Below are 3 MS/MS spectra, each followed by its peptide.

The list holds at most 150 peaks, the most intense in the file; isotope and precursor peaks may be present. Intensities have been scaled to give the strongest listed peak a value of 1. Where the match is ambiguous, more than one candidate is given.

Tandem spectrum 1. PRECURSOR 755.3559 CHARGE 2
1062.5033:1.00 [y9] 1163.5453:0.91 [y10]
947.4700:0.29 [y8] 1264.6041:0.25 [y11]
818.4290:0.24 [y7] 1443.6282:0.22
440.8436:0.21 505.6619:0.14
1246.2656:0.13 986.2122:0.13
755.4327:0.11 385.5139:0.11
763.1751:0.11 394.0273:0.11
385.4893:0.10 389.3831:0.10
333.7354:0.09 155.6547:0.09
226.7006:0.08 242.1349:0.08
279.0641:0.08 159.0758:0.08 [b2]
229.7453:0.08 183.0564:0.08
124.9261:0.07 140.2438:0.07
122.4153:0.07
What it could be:
- TGSTTDEDSTNLIR (0.90)
Formula: C59H100N18O28
Monoisotopic mass: 1508.6954 Da
Cleavages seen: 6 of 13

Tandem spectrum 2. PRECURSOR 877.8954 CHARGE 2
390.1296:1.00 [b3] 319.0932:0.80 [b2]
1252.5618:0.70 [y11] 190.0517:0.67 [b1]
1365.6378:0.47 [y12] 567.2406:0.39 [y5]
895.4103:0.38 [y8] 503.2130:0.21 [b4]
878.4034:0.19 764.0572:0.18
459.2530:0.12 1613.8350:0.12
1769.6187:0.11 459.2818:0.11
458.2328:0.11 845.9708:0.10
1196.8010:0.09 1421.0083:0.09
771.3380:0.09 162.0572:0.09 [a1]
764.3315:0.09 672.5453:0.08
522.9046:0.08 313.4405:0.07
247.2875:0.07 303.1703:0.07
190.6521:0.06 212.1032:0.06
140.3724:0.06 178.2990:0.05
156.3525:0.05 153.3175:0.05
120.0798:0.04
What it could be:
- [Acetyl]-M[Oxidation]EAIDELSQLSDSMK (0.90)
Formula: C71H119N17O30S2
Monoisotopic mass: 1753.7750 Da
Cleavages seen: 6 of 14

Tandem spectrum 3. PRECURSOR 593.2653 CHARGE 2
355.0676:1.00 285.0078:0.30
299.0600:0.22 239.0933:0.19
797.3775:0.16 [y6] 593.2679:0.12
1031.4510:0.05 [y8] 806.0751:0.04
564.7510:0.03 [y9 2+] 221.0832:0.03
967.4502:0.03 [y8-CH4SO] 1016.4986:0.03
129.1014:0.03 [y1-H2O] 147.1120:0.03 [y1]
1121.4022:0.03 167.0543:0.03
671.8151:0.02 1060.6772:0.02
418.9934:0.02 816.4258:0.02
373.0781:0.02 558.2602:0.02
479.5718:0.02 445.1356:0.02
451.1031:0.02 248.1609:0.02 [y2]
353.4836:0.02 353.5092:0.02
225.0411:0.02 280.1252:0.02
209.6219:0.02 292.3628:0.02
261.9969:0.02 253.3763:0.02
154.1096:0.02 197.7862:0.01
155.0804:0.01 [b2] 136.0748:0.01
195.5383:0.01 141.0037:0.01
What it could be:
- GPSM[Oxidation]WDTFTK (0.90)
Formula: C53H76N12O17S
Monoisotopic mass: 1184.5172 Da
Cleavages seen: 5 of 9

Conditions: Organism of origin: Arabidopsis thaliana. Digestion was done with trypsin. The data come from Q Exactive. Charge deconvolution was applied to those fragments whose charge was readable.